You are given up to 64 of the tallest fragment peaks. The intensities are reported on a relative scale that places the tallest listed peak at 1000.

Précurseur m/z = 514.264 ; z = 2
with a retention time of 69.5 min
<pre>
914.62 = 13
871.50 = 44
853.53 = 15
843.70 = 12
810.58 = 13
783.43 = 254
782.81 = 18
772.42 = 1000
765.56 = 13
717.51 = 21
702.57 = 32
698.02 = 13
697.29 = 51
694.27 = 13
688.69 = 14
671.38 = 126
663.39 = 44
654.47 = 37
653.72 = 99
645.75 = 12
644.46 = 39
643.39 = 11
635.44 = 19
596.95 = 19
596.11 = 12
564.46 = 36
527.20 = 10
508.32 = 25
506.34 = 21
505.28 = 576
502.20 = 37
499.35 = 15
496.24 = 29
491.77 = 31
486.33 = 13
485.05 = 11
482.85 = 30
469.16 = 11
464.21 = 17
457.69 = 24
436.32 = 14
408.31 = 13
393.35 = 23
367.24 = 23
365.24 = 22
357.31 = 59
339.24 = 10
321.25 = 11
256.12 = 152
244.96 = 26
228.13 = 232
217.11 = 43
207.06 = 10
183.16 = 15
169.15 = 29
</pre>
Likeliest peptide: [Carbamidomethyl]-VVTYDFAR
Confidence in the match: 85%
Calculated monoisotopic mass: 1026.5134 Da
Explained intensity: 64%
Backbone bonds with an ion: 5 of 7
Stretches of unproven order: F6-R8
What each peak is: y3 = 393.35, y4 = 508.32, y5 = 671.38, y6 = 772.42, y7 = 871.50, b2 = 256.12, b3 = 357.31, y2-H2O or a2 = 228.13, prec-H2O++ = 505.28

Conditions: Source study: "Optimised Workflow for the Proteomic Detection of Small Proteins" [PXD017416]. The sample analysed here came from Bacillus subtilis subsp. subtilis str. 168. Conditions of this sample: strain: 168 trp+; material: cells; extract: trypsin digest; method: LTQ Orbitrap Elite, CID. Enzyme used for proteolysis: trypsin. Which fragmentation method? CID. Fragment tolerance: 0.5 m/z.